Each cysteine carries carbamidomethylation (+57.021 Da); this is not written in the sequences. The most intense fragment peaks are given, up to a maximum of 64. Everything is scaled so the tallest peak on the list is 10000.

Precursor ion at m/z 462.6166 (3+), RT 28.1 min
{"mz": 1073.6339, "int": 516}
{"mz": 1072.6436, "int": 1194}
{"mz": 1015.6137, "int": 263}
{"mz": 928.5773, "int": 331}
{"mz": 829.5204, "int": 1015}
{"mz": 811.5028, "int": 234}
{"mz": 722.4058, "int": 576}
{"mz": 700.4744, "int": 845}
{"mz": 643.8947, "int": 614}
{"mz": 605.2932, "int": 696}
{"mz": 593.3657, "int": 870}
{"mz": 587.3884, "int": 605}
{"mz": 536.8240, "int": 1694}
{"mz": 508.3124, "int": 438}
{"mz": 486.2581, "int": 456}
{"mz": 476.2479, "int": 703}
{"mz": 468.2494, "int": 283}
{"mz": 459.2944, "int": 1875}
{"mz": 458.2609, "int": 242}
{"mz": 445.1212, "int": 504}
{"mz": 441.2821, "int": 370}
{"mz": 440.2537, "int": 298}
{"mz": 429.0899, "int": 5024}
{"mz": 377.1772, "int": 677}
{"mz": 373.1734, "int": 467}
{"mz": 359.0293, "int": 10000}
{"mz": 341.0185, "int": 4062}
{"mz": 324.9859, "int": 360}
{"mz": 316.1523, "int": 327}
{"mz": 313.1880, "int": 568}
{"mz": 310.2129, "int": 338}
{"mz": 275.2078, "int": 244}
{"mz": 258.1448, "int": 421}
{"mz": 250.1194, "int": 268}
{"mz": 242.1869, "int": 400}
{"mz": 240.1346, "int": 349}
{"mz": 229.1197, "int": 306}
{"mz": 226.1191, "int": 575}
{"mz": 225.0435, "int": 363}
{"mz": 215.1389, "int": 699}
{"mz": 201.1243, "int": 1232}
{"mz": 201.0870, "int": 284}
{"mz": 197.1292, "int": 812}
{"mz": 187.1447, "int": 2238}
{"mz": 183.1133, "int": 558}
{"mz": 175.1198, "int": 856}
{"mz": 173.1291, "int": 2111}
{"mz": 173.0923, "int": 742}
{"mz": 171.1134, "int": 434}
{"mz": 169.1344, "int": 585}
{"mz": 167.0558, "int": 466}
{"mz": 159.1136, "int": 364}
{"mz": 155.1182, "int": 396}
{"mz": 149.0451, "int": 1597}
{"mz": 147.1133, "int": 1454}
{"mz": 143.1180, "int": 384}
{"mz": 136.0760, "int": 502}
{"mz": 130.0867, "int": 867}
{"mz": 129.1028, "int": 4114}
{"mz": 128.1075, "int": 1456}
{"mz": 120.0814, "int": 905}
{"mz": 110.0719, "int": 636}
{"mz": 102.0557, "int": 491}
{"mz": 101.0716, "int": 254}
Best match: VTLGSVELKPSKK [firm]
Chemical formula: C62H112N16O19 | Theoretical neutral mass: 1384.8290 Da | Share of listed intensity explained: 38% | Bond coverage: 11 of 12 | Protein match: IST1 (FUG_LOCUS89359, A0A2H3HAJ7) | Protein positions: 252-264 | Order not fixed by the main ion series: P10-S11
Peak assignments:
102.0557 → E immonium
129.1028 → y1-H2O
130.0867 → y1-NH3
147.1133 → y1
173.1291 → a2
183.1133 → b2-H2O
201.1243 → b2
240.1346 → int LGS-H2O
258.1448 → int LGS
275.2078 → y2
313.1880 → int KPS
316.1523 → int SVE
373.1734 → int GSVE
440.2537 → b5-H2O
441.2821 → y4-H2O
458.2609 → b5
459.2944 → y4
508.3124 → y9++
536.8240 → y10++
587.3884 → y5
593.3657 → y11++
643.8947 → y12++
700.4744 → y6
811.5028 → y7-H2O
829.5204 → y7
928.5773 → y8
1015.6137 → y9
1072.6436 → y10

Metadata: In terms of species, the sample is from Fusarium graminearum. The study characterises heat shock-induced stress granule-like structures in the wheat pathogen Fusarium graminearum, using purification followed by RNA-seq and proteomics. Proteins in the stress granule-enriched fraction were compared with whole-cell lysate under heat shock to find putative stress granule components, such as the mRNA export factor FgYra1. Sample conditions: extract: stress granule-enriched fraction. Enzymatic digestion was performed using trypsin. Data acquired on Q Exactive.